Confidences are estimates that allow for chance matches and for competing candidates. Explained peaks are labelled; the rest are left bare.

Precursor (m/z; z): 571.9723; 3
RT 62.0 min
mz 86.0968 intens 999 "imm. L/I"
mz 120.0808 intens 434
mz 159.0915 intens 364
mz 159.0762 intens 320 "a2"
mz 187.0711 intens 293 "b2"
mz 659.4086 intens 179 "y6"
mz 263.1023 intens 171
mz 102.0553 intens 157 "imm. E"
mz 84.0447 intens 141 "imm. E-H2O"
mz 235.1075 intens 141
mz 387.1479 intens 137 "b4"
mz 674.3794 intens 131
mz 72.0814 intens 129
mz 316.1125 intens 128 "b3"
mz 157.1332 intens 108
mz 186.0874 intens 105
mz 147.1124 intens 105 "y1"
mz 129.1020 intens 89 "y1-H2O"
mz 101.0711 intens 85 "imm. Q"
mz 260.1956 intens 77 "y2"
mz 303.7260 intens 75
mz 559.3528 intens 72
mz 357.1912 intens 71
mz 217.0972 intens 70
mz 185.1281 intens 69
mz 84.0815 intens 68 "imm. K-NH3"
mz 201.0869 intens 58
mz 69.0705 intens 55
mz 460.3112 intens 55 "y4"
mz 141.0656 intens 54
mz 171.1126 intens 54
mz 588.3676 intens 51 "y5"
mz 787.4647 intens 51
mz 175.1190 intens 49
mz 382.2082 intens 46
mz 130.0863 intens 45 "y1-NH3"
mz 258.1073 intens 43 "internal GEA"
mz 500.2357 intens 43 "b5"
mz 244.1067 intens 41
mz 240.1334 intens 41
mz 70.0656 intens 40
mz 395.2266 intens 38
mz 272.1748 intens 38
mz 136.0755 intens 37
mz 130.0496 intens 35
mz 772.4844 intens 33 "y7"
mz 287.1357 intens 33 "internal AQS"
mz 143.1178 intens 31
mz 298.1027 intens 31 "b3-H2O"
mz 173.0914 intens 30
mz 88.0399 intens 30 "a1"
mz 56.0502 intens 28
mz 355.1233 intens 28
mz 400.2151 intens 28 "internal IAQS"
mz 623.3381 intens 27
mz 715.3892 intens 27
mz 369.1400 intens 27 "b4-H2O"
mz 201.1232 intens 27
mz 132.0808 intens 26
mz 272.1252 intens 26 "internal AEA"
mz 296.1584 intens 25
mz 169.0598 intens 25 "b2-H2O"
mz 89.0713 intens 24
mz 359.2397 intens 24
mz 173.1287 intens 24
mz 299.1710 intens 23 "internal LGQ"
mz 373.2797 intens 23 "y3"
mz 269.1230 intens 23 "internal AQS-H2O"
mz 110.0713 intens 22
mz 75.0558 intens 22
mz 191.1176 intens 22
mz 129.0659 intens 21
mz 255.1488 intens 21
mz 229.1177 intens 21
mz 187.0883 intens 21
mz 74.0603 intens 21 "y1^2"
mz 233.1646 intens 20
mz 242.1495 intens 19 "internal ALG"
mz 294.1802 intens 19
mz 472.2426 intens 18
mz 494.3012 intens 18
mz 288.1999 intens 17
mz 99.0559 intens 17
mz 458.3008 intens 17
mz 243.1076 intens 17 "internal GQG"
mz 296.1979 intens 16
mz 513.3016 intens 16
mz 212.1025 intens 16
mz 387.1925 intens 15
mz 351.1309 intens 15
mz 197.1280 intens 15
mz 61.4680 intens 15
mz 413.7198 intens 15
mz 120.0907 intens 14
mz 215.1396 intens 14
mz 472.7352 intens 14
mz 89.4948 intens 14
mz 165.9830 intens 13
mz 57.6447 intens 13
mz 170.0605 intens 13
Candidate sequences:
  DAEALGQGEAIAQSILK (99%)
Modified residues: none
Precursor error: +0.3 ppm
Precursor neutral mass: 1712.895 Da
Order not shown by the fragments: D1-A2, G6-A10
Likely also present: IGWLDTVALR, 2+, precursor 572.33. Ions: b2 (171.1126), y1 (175.1190), y2 (288.1999), b3 (357.1912), y3 (359.2397), y5 (559.3528), y6 (674.3794), y7 (787.4647)

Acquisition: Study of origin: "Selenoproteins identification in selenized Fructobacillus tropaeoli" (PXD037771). The sample originates from Fructobacillus tropaeoli. Experimental condition: strain: CRL 2034; material: cell-free extract; medium: MRSf; time: 24 h growth; extract: size-exclusion chromatography selenium peak fraction, trypsin digest. enzyme=trypsin. Instrument used: Q Exactive HF. Fragmentation used: HCD.